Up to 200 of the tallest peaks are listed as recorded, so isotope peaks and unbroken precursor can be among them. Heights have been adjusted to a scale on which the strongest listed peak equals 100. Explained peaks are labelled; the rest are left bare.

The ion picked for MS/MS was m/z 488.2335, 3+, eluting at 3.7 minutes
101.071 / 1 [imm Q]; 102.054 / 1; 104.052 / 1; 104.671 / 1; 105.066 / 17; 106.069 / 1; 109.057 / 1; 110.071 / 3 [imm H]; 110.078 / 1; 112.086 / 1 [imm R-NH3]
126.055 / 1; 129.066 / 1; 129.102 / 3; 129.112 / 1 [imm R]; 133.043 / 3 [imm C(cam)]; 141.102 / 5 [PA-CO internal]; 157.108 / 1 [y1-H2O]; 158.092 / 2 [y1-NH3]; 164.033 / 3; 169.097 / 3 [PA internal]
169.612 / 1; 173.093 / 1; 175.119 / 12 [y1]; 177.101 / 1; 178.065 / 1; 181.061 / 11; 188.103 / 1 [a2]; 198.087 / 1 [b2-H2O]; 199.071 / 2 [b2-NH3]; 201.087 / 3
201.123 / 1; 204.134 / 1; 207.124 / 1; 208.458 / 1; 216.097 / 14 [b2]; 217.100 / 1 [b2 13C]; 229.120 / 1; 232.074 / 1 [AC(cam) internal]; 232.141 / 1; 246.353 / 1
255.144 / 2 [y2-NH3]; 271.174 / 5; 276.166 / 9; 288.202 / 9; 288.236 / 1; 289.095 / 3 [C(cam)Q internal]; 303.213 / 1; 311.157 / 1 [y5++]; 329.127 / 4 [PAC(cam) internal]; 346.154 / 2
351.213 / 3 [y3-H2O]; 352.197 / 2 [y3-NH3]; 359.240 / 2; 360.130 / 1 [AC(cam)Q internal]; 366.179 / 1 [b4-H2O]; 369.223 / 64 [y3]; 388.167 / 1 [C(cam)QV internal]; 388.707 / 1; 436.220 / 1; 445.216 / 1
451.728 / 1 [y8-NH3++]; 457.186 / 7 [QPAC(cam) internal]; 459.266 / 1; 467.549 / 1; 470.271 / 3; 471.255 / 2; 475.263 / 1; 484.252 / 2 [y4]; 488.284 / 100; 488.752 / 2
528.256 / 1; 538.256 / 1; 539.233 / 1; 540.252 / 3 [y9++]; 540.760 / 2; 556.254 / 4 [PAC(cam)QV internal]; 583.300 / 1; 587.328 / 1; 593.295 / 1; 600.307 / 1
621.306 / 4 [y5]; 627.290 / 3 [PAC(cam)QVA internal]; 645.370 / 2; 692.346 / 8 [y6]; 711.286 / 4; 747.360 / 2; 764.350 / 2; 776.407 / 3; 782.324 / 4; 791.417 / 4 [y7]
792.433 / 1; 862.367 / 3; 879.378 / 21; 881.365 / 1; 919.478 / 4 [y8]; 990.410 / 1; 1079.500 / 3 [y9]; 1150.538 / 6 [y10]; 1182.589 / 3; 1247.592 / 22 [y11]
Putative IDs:
  SQPAC(cam)QVAHDPPR 0.99
Chemical formula: C60H95N21O20S; Calculated monoisotopic mass: 1461.6783 Da; Precursor error: +0.3 ppm; Intensity explained: 46%; Backbone bonds with an ion: 10 of 12; Stretches of unproven order: S1-Q2

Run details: Proteins were subjected to digestion with trypsin. What were the spectra measured on? Orbitrap Fusion Lumos.